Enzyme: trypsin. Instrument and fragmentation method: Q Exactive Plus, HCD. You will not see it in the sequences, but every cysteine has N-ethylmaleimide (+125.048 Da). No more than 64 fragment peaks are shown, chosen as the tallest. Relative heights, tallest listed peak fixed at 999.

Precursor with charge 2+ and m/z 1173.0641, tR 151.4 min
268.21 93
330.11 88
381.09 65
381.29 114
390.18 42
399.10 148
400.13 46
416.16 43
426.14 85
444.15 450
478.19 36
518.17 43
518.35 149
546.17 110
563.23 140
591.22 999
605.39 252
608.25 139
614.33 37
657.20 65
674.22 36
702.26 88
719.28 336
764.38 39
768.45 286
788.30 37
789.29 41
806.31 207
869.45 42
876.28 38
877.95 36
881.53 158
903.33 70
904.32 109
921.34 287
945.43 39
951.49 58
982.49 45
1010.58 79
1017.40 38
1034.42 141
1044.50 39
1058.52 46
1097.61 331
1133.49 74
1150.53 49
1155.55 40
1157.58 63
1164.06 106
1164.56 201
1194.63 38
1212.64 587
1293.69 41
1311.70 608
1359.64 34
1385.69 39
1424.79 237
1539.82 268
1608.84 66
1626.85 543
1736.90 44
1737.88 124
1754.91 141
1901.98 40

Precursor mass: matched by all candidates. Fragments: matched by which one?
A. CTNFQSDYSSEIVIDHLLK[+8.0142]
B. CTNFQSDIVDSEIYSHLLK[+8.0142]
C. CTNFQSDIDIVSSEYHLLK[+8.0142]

B = CTNFQSDIVDSEIYSHLLK[+8.0142]. Totals of matched b and y ions: 16 for A, 25 for B and 18 for C.

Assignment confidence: secure, 99%
Peak assignments:
mz,ion
268.21,y2
330.11,b2
381.29,y3
390.18,int NFQ
416.16,a3
426.14,b3-H2O
444.15,b3
478.19,int FQSD
518.35,y4
563.23,a4
591.22,b4
605.39,y5
702.26,b5-NH3
719.28,b5
768.45,y6
788.30,b6-H2O
789.29,b6-NH3
806.31,b6
869.45,y15-NH3^2
877.95,y15^2
881.53,y7
903.33,b7-H2O
904.32,b7-NH3
921.34,b7
951.49,y16^2
1010.58,y8
1017.40,b8-NH3
1034.42,b8
1097.61,y9
1133.49,b9
1164.06,precursor-H2O^2
1164.56,precursor-NH3^2
1194.63,y10-H2O
1212.64,y10
1293.69,y11-H2O
1311.70,y11
1424.79,y12
1539.82,y13
1608.84,y14-H2O
1626.85,y14
1736.90,y15-H2O
1737.88,y15-NH3
1754.91,y15
1901.98,y16